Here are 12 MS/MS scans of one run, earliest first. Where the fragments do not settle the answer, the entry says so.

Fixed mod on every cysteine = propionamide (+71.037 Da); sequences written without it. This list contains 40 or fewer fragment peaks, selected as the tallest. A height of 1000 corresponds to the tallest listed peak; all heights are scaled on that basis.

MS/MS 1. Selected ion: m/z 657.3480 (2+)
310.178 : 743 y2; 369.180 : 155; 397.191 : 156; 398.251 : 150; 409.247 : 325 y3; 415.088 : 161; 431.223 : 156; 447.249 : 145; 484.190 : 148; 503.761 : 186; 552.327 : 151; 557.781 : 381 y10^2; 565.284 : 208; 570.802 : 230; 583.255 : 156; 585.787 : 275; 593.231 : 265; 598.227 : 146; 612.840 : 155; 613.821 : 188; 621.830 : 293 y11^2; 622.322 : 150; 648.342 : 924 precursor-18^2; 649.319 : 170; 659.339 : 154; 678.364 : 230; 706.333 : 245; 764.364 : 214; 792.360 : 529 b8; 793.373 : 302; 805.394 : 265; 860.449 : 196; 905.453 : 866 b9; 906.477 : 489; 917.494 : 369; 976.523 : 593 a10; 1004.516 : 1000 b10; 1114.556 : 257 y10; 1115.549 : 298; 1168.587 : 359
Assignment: AKT(-18.01)DHGAEIVYK, 15%; alternatively AKTD(-18.01)HGAEIVYK, 10%; alternatively AKTDHGAE(-18.01)IVYK, 10%
Same sequence; the site is what is uncertain.

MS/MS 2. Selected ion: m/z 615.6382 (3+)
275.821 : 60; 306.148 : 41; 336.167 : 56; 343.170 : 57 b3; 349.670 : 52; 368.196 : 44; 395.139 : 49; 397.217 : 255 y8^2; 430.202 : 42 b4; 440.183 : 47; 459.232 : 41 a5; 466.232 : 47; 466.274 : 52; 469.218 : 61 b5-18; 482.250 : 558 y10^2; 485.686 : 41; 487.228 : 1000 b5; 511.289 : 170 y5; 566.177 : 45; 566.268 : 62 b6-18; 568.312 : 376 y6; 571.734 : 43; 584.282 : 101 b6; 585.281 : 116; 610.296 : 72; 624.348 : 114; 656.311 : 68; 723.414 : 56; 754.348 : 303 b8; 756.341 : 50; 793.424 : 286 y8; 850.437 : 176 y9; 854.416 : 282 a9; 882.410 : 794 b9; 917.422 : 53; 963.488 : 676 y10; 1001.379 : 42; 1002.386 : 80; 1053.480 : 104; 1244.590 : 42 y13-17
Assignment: RGESGPP(+15.99)GQP(+15.99)GPQGPP(+15.99)GPK, 65%

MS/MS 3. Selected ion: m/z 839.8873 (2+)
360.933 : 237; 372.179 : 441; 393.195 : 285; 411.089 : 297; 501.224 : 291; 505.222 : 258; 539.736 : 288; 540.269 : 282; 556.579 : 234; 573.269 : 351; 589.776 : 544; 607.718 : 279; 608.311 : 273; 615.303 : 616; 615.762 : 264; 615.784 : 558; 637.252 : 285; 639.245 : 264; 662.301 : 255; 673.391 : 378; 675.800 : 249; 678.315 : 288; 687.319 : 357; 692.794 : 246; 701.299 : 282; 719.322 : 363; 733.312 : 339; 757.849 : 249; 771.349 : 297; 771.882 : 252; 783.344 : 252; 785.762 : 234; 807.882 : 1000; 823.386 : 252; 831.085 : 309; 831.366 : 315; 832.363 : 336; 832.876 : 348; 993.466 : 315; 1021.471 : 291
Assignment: none found

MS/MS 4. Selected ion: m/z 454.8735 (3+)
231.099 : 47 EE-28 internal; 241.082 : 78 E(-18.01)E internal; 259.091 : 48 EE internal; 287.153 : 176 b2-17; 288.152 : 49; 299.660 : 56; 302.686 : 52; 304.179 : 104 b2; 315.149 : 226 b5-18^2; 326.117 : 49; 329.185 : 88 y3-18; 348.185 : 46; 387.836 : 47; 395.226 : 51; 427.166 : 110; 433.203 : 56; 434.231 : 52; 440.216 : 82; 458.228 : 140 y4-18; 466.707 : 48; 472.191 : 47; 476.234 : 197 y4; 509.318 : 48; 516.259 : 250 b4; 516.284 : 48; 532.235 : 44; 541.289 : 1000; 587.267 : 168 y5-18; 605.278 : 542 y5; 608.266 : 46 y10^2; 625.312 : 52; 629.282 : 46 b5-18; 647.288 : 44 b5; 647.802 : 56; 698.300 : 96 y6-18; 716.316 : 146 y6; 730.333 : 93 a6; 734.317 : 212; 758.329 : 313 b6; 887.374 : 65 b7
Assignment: FRPDME(-18.01)EEEAK, 75%; alternatively FRPD(-18.01)MEEEEAK, 10%
Same sequence; the site is what is uncertain.

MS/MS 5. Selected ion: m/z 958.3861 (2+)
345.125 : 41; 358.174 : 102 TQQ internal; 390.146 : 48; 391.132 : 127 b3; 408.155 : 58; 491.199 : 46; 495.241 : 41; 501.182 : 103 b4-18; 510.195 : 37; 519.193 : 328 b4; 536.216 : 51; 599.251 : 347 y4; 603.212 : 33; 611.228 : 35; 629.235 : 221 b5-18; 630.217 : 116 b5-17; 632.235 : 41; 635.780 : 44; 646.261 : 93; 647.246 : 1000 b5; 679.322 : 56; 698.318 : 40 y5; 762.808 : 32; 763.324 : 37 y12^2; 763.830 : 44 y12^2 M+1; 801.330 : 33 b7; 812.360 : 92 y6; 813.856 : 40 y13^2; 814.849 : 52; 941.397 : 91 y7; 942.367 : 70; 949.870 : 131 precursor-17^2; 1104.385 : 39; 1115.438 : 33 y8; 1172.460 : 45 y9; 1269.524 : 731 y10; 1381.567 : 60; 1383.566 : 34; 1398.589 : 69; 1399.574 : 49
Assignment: CN(+0.98)TQQPGCENVCYDK, 90%
Calculated mass: 1914.7546 Da
Error: +1.6 ppm
Share of listed intensity explained: 78%
Order not shown by the fragments: C1-N2, C12-K15

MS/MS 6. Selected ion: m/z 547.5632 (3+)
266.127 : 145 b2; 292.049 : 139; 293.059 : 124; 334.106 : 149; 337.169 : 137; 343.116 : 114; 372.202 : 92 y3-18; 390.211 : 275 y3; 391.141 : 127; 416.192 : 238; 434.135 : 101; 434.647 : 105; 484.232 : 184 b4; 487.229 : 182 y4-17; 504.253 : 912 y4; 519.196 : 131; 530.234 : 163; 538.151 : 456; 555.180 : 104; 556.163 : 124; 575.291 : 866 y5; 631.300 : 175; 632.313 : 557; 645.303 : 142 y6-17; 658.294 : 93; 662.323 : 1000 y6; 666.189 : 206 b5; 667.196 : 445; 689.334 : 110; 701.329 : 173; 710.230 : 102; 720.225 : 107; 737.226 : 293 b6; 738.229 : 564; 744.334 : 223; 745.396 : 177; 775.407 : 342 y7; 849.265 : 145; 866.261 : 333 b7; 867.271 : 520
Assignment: HQAFEAELSANQSR with an iron(III) ion in place of three protons (+52.911 Da) (unlocalised), 90%

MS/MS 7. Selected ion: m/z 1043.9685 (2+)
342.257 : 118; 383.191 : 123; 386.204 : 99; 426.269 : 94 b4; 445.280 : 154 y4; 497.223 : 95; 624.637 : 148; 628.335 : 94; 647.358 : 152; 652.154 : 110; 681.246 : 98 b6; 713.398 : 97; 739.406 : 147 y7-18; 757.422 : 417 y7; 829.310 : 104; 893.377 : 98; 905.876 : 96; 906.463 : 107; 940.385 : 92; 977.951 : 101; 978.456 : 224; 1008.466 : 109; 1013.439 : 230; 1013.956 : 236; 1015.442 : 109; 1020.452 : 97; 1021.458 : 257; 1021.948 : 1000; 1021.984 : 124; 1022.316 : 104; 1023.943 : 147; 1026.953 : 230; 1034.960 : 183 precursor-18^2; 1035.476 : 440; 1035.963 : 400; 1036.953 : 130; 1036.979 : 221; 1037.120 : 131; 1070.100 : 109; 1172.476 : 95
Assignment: LQIASDENYKDPTNLQGK and an iron(III) ion in place of three protons (+52.911 Da), position not fixed by the fragments, 40%

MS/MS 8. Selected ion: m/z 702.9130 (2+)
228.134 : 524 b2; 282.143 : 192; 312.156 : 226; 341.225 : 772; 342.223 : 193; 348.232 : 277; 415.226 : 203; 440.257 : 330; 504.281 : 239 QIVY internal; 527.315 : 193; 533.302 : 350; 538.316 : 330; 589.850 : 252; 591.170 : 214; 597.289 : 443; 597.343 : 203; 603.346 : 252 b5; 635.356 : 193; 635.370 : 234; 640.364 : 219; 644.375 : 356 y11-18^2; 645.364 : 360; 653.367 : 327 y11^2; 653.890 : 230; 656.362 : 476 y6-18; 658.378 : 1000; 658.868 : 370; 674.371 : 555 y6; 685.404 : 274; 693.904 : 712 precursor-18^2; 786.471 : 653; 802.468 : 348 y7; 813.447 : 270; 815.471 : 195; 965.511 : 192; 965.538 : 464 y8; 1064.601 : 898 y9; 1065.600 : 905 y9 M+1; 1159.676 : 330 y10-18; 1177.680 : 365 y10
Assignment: VQIVYKP(+15.99)VDLSK, 55%

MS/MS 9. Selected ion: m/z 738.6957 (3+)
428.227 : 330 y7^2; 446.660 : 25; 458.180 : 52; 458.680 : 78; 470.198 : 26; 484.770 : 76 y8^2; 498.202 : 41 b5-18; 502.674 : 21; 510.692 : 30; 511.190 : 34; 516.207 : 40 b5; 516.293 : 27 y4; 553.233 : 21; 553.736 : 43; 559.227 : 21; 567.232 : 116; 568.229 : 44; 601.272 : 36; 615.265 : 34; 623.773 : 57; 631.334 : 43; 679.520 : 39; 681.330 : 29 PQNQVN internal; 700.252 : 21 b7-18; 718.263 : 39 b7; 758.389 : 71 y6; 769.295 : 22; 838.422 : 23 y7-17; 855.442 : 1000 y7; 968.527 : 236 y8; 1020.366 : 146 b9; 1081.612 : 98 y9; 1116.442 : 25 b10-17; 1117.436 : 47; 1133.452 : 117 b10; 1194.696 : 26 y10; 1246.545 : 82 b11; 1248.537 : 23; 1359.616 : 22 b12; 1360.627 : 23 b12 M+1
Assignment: NTNDAN(+0.98)SCQIIIPQNQVNR, 75%; alternatively N(+0.98)TNDANSCQIIIPQNQVNR, 5%
Same sequence; the site is what is uncertain.

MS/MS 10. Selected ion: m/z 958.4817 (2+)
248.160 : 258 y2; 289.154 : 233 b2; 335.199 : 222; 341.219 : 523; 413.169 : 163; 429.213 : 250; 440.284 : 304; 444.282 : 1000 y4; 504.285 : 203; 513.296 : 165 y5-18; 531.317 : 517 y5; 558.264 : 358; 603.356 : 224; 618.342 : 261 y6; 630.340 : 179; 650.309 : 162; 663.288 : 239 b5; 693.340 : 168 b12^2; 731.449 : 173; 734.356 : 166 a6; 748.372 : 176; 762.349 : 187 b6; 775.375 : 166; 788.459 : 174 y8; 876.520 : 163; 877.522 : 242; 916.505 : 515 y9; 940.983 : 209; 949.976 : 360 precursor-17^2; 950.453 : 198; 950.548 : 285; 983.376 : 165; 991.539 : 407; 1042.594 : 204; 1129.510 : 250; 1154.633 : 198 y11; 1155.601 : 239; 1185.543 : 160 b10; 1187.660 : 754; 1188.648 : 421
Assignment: (+26.02)-VYACEVTHQGLSSPVTK, 85%
Calculated mass: 1914.9509 Da
Error: -1.1 ppm
Share of listed intensity explained: 41%
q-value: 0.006
Order not shown by the fragments: V1-Y2, A3-E5, T7-H8, P14-V15, T16-K17

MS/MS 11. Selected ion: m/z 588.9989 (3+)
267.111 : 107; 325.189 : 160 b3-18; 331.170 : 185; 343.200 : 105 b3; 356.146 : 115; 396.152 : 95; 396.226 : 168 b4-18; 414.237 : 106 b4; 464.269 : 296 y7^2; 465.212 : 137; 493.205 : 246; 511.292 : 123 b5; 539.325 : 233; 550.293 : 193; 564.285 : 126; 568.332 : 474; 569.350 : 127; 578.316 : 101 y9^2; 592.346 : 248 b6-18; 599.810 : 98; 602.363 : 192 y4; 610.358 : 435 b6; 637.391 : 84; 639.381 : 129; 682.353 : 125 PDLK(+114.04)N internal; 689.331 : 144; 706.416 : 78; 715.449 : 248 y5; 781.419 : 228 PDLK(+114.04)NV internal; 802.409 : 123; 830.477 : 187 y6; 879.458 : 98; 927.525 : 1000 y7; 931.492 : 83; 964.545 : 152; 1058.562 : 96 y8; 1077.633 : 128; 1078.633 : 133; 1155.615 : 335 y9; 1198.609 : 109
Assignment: LQTAPVPMPDLK(+114.04)NVK, 90%
Calculated mass: 1763.9604 Da
Error: +8.2 ppm
Share of listed intensity explained: 55%
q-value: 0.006
Order not shown by the fragments: L1-T3, K12-K15

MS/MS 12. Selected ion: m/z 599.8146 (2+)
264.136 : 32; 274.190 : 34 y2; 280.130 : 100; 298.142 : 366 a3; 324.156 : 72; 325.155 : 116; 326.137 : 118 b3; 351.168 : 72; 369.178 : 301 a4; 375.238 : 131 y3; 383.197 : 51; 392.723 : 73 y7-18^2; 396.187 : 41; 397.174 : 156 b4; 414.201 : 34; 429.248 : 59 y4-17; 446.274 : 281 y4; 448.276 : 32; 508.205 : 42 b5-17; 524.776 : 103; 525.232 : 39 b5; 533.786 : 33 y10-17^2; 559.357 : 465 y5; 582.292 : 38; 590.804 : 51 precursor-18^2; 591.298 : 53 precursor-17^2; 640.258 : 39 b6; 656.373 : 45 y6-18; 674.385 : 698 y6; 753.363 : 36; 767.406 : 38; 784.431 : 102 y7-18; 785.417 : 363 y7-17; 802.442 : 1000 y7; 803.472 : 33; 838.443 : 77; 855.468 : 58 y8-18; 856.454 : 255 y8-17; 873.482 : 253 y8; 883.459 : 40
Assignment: DN(-17.03)LAQDLATVR, 70%

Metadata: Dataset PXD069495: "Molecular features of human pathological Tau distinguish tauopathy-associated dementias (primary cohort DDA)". The sample analysed here came from Homo sapiens. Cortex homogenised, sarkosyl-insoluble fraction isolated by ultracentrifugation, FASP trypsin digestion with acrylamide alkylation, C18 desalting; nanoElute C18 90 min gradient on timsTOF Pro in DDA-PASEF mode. Recorded for this sample: material: cerebral cortex; clinical group: Alzheimer disease; extract: sarkosyl-insoluble fraction. Protease: trypsin. The instrument in this experiment was timsTOF Pro.